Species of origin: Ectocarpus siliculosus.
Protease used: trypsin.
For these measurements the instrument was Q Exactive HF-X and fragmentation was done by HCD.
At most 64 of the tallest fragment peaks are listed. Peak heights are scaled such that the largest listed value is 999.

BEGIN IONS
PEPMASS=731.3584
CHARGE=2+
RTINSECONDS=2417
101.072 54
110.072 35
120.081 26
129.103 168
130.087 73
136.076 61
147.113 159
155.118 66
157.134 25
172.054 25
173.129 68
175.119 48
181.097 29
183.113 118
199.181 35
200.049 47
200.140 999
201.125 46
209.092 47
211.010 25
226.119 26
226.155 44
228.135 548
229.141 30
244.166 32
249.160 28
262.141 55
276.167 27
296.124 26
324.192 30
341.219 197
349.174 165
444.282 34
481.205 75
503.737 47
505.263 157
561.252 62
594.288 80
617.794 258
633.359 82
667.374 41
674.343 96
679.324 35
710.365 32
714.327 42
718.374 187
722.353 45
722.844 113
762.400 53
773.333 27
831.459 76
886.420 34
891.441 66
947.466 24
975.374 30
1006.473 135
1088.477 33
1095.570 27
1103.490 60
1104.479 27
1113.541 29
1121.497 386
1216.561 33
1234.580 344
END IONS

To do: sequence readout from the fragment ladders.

Neutral mass 1460.702 Da (precursor m/z 731.3584, 2+).

Here is the y series, read from the C-terminus and starting from water plus a proton (19.018):
y1 147.113: +128.095 = K
y2 262.141: +115.028 = D
y3 349.174: +87.033 = S
y? 505.263: +156.089 = a gap that fits R, or G + V (order open)
y? 633.359: +128.096 = K
y? 762.400: +129.041 = E
y? 891.441: +129.041 = E
y? 1006.473: +115.032 = D
y? 1121.497: +115.024 = D
y? 1234.580: +113.083 = L/I
End of the y ladder to MH+: 227.13 = a gap that fits A + R, or L/I + N, or Q + V (order open)

The b ions, taken from the N-terminus, build up from a proton (1.007):
b2 228.135: +227.128 = a gap that fits A + R, or L/I + N, or Q + V (order open)
b3 341.219: +113.084 = L/I
b? 1113.541: +772.322 = a gap that this step does not resolve
MH+ less water exceeds the last b ion by 330.16, corresponding to a gap that this step does not resolve

These steps get as far as <gap 227.128>LDDEEK<gap 156.089>SDK, leaving the gaps open. L = Leu or Ile.

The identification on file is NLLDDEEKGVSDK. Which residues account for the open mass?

- NL: calculated 227.127, observed 227.128
- GV: calculated 156.090, observed 156.089
The peptide's calculated mass is 1460.699 Da.

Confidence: firm, 99%
Fragment ions: 129.103: y1-H2O, 130.087: y1-NH3, 147.113: y1, 200.140: a2, 228.135: b2, 262.141: y2, 324.192: b3-NH3, 341.219: b3, 349.174: y3, 503.737: y9++, 505.263: y5, 561.252: y10++, 617.794: y11++, 633.359: y6, 674.343: y12++, 722.353: prec-H2O++, 722.844: prec-NH3++, 762.400: y7, 891.441: y8, 1006.473: y9, 1103.490: y10-H2O, 1104.479: y10-NH3, 1113.541: b10, 1121.497: y10, 1216.561: y11-H2O, 1234.580: y11